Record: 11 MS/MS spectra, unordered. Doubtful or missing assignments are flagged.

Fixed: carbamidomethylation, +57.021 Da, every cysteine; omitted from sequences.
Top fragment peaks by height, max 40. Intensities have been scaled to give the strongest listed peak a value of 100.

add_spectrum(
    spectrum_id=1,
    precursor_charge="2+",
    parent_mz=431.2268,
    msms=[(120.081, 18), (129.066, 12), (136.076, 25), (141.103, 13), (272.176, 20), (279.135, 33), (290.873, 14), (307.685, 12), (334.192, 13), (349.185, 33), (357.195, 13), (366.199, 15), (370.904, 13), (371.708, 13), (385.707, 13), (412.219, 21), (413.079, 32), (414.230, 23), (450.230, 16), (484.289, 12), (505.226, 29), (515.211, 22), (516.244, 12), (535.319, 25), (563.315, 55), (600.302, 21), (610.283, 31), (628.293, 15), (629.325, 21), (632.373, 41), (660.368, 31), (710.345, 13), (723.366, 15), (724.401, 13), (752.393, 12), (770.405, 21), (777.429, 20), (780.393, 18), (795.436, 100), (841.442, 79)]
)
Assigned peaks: nothing assigned
Best hit: unidentified

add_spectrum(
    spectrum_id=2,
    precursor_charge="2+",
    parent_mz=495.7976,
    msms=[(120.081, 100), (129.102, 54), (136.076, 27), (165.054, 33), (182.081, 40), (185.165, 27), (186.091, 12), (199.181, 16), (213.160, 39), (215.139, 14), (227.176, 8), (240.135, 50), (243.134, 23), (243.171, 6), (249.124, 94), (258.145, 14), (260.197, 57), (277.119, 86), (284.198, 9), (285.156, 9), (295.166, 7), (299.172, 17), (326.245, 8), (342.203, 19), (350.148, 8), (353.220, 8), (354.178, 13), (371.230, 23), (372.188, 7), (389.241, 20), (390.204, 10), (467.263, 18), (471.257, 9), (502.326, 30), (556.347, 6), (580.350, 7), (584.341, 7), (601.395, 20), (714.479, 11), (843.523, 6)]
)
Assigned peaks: 260.197 (y2 +KL), 389.241 (y3 +E), 502.326 (y4 +L), 601.395 (y5 +V), 714.479 (y6 +I), 843.523 (y7 +E), 277.119 (b2 +FE), 390.204 (b3 +I), 243.171 (y2-NH3), 371.230 (y3-H2O), 584.341 (b5-H2O), 249.124 (a2), 185.165 (int. IV-CO), 213.160 (int. IV), 215.139 (int. EI-CO), 240.135 (int. EK-H2O), 243.134 (int. EI), 258.145 (int. EK), 326.245 (int. IVL), 342.203 (int. EIV), 120.081 (imm. F)
Best hit: FEIVLEKL - 99%
Modifications: none
Monoisotopic mass: 989.5797 Da
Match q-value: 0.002
Organism: Caenorhabditis elegans

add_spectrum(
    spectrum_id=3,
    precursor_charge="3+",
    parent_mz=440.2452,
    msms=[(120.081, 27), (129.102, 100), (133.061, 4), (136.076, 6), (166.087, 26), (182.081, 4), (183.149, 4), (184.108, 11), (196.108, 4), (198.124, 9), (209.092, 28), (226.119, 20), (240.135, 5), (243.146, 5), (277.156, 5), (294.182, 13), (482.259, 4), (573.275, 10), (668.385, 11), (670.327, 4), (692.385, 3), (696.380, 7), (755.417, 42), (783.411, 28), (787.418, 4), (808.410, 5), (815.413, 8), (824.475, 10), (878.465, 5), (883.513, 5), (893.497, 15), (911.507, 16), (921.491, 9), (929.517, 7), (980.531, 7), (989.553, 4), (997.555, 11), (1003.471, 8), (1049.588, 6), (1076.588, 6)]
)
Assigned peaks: 166.087 (y1 +F), 294.182 (y2 +K), 989.553 (y9), 1076.588 (y10 +S), 243.146 (b2 +NK), 815.413 (b8), 277.156 (y2-NH3), 226.119 (b2-NH3), 787.418 (a8), 120.081 (imm. F)
Best hit: NKSGNSRAPIKF - 90%
Modifications: none
Monoisotopic mass: 1317.7153 Da
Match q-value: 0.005
Organism: Caenorhabditis elegans

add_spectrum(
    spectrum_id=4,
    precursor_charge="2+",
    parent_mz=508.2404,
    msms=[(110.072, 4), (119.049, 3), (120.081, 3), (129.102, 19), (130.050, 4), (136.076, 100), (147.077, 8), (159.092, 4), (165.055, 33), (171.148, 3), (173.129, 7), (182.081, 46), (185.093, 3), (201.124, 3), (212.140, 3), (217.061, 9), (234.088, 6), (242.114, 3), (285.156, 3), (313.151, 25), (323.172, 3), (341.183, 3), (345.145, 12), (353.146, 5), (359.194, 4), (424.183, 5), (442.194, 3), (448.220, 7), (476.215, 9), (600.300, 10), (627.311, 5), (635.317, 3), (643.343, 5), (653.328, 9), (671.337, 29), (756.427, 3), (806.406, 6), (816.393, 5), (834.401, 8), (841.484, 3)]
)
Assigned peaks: 182.081 (y1 +Y), 345.145 (y2 +Y), 359.194 (b3 +KTE), 600.300 (b6 +PSG), 671.337 (b7 +A), 834.401 (b8 +Y), 212.140 (b2-H2O), 341.183 (b3-H2O), 653.328 (b7-H2O), 816.393 (b8-H2O), 643.343 (a7), 806.406 (a8), 185.093 (int. PS), 242.114 (int. PSG), 313.151 (int. PSGA), 476.215 (int. PSGAY), 136.076 (imm. Y)
Best hit: KTEPSGAYY - 90%
Modifications: none
Monoisotopic mass: 1014.4658 Da
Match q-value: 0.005
Organism: Caenorhabditis elegans

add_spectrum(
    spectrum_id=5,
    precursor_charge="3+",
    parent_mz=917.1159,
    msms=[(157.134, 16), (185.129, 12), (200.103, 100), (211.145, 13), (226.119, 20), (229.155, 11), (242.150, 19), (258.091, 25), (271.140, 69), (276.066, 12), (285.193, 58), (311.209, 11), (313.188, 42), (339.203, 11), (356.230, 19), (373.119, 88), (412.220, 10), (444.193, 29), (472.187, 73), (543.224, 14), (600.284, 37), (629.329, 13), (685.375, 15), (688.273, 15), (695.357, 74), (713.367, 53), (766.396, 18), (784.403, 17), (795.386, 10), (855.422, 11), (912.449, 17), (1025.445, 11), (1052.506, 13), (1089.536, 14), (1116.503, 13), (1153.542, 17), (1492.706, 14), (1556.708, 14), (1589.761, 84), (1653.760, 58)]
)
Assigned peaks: nothing assigned
Best hit: unassigned

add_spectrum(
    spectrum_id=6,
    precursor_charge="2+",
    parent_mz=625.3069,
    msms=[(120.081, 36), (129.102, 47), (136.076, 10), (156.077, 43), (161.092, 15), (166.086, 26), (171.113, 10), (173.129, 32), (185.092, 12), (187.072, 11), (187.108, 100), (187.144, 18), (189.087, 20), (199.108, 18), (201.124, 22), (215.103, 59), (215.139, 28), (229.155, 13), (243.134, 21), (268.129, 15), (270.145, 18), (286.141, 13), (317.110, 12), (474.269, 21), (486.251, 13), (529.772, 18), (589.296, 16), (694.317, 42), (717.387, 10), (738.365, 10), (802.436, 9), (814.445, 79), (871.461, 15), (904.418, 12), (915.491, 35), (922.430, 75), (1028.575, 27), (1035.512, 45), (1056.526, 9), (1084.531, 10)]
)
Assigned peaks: 166.086 (y1 +F), 694.317 (y5), 922.430 (y7 +EV), 1035.512 (y8 +L), 215.103 (b2 +DV), 1084.531 (b9), 904.418 (y7-H2O), 187.108 (a2), 120.081 (imm. F)
Best hit: DVLEVNREEF - 90%
Modifications: none
Monoisotopic mass: 1248.5986 Da
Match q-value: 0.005
Organism: Caenorhabditis elegans

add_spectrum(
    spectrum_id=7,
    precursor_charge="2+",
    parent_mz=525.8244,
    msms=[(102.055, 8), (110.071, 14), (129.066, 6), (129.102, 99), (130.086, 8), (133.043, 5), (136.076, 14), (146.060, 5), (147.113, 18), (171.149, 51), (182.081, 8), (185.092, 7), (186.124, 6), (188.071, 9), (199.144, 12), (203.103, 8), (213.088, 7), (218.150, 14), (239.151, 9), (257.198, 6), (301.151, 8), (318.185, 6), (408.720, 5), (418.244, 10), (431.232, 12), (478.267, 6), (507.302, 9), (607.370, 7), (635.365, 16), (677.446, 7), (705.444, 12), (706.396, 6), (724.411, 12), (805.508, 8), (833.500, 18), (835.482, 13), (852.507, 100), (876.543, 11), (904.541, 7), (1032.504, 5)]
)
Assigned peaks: nothing assigned
Best hit: unidentified

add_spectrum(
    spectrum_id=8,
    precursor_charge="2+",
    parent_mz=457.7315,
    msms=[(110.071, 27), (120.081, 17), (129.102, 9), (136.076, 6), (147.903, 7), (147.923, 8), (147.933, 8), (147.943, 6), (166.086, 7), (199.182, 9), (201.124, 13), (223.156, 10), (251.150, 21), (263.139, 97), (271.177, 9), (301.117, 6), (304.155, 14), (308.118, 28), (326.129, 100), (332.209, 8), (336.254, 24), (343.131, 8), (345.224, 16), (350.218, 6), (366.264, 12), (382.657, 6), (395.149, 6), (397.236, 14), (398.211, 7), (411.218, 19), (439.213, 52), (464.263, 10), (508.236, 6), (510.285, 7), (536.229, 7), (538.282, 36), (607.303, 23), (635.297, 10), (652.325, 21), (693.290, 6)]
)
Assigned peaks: 166.086 (y1 +F), 263.139 (y2 +P), 326.129 (b3 +GMH), 439.213 (b4 +L), 538.282 (b5 +V), 652.325 (b6 +N), 308.118 (b3-H2O), 635.297 (b6-NH3), 411.218 (a4), 510.285 (a5), 223.156 (int. HL-CO), 251.150 (int. HL), 350.218 (int. HLV), 464.263 (int. HLVN), 110.071 (imm. H), 120.081 (imm. F)
Best hit: GMHLVNPF - 90%
Modifications: none
Monoisotopic mass: 913.4480 Da
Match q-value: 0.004

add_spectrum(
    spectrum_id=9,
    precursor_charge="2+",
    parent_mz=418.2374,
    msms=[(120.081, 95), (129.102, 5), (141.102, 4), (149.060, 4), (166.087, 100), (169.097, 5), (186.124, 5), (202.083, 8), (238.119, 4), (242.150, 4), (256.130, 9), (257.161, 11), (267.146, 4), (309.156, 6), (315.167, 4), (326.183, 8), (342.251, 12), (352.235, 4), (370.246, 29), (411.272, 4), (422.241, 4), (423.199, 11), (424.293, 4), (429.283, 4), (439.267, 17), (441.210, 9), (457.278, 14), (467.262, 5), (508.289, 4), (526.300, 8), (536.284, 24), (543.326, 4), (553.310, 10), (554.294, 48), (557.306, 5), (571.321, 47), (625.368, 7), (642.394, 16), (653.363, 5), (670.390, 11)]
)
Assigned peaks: 166.087 (y1 +F), 186.124 (b2 +KG), 257.161 (b3 +A), 370.246 (b4 +L), 457.278 (b5 +S), 571.321 (b6 +N), 670.390 (b7 +V), 169.097 (b2-NH3), 352.235 (b4-H2O), 439.267 (b5-H2O), 553.310 (b6-H2O), 554.294 (b6-NH3), 653.363 (b7-NH3), 342.251 (a4), 429.283 (a5), 543.326 (a6), 642.394 (a7), 202.083 (int. SN), 242.150 (int. GAL), 315.167 (int. LSN), 120.081 (imm. F)
Best hit: KGALSNVF - 90%
Modifications: none
Monoisotopic mass: 834.4600 Da
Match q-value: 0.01

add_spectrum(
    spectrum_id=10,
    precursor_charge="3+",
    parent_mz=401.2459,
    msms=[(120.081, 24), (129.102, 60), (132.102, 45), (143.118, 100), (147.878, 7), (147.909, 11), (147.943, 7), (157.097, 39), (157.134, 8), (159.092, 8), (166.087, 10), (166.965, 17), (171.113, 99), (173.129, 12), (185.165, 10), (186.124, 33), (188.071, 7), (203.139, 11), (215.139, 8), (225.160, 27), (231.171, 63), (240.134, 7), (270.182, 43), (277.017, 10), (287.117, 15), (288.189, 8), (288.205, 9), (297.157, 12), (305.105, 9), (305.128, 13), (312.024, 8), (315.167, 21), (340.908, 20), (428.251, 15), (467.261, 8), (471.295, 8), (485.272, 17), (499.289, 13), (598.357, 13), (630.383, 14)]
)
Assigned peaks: nothing assigned
Best hit: unknown

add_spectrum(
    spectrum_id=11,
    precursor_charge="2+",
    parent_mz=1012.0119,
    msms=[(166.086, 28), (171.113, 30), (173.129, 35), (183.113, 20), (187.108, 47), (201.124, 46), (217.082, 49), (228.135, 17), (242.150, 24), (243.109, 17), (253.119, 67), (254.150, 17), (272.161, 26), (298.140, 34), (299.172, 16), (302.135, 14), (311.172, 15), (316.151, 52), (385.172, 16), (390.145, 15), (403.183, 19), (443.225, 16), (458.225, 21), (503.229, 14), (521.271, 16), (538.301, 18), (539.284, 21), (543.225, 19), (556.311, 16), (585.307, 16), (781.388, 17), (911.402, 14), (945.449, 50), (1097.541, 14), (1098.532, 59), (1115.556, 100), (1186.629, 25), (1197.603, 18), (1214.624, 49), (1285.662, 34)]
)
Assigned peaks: nothing assigned
Best hit: no confident match

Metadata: Species sampled: Caenorhabditis elegans. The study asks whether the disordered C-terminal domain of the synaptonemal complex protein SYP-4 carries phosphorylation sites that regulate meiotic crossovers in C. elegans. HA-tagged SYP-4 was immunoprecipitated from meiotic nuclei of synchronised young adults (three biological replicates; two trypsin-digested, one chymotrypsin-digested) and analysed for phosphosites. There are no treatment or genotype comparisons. Cleaved with chymotrypsin.